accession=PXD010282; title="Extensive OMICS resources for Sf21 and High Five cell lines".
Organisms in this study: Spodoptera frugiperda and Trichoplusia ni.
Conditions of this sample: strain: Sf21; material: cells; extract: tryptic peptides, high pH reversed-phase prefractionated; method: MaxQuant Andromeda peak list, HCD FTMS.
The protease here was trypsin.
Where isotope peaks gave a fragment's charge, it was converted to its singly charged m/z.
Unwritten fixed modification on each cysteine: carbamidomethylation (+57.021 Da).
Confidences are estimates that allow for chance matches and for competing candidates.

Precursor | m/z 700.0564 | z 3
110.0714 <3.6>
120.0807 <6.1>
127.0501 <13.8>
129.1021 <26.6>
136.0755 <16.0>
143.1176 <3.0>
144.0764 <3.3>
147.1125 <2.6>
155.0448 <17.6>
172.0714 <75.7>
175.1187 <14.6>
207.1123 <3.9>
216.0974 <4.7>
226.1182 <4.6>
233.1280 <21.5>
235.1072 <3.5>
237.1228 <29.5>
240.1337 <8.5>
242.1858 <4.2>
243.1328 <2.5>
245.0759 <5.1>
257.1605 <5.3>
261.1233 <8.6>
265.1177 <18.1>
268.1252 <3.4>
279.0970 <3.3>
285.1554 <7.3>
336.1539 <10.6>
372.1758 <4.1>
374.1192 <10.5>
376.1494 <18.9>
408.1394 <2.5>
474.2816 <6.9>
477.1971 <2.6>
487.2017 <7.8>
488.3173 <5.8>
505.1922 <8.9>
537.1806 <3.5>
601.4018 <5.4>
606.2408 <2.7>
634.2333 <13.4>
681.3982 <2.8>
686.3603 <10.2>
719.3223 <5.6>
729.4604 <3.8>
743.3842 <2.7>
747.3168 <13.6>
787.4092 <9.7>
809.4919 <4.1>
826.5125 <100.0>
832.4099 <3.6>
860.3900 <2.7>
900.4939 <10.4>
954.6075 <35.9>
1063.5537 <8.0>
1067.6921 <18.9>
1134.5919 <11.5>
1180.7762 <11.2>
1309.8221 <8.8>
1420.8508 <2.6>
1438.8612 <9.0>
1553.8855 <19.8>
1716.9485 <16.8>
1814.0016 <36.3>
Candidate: GNLPYDEELLKPQISLLR, very strong
PTMs: none; Backbone bonds with an ion: 14 of 17; Precursor neutral mass: 2097.147 Da; Stretches of unproven order: G1-N2, S15-L17
Assignments:
110.0714 <3.6> n/a
120.0807 <6.1> n/a
127.0501 <13.8> n/a
129.1021 <26.6> n/a
136.0755 <16.0> Y immonium
143.1176 <3.0> n/a
144.0764 <3.3> a2
147.1125 <2.6> n/a
155.0448 <17.6> b2-NH3
172.0714 <75.7> b2
175.1187 <14.6> y1
207.1123 <3.9> n/a
216.0974 <4.7> n/a
226.1182 <4.6> internal-PQ
233.1280 <21.5> internal-PY-CO
235.1072 <3.5> n/a
237.1228 <29.5> n/a
240.1337 <8.5> n/a
242.1858 <4.2> internal-LK
243.1328 <2.5> internal-EL
245.0759 <5.1> internal-DE
257.1605 <5.3> a3
261.1233 <8.6> internal-PY
265.1177 <18.1> n/a
268.1252 <3.4> b3-NH3
279.0970 <3.3> internal-YD
285.1554 <7.3> b3
336.1539 <10.6> n/a
372.1758 <4.1> internal-EEL
374.1192 <10.5> internal-DEE
376.1494 <18.9> internal-PYD
408.1394 <2.5> internal-YDE
474.2816 <6.9> n/a
477.1971 <2.6> n/a
487.2017 <7.8> internal-DEEL
488.3173 <5.8> y4
505.1922 <8.9> internal-PYDE
537.1806 <3.5> internal-YDEE
601.4018 <5.4> y5
606.2408 <2.7> n/a
634.2333 <13.4> internal-PYDEE
681.3982 <2.8> n/a
686.3603 <10.2> n/a
719.3223 <5.6> n/a
729.4604 <3.8> y6
743.3842 <2.7> n/a
747.3168 <13.6> internal-PYDEEL
787.4092 <9.7> n/a
809.4919 <4.1> y7-NH3
826.5125 <100.0> y7
832.4099 <3.6> n/a
860.3900 <2.7> n/a
900.4939 <10.4> n/a
954.6075 <35.9> y8
1063.5537 <8.0> n/a
1067.6921 <18.9> y9
1134.5919 <11.5> n/a
1180.7762 <11.2> y10
1309.8221 <8.8> y11
1420.8508 <2.6> y12-H2O
1438.8612 <9.0> y12
1553.8855 <19.8> y13
1716.9485 <16.8> y14
1814.0016 <36.3> y15